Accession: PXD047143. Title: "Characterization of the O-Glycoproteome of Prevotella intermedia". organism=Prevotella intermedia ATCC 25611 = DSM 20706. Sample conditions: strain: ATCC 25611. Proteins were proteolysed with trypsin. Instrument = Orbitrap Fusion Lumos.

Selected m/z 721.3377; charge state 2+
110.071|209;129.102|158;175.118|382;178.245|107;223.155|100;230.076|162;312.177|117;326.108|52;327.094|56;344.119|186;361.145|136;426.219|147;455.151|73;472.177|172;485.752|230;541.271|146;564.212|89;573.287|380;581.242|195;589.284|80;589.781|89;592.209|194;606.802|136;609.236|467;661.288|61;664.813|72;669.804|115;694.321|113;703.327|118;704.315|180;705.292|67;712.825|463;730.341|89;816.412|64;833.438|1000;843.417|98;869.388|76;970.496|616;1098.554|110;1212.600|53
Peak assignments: y1 175.118, y2 312.177, y3 426.219, y4 573.287, y6 833.438, y7 970.496, y7 2+ 485.752, y8 1098.554, y9 1212.600, y9 2+ 606.802, b2 230.076, b3 344.119, b4 472.177, b5 609.236, b7 869.388, y5-NH3 703.327, y6-NH3 816.412, y8-NH3 2+ 541.271, b3-H2O 326.108, b3-NH3 327.094, b4-NH3 455.151, b5-NH3 592.209, b6-H2O 704.315, b6-NH3 705.292, a5 581.242, p-NH3 2+ 712.825, H immonium 110.071
Peptide matches:
1. NDNQHLFFNHR (50%)
2. NDNQHIFFNHR (50%)
Observed mass: 1440.661 Da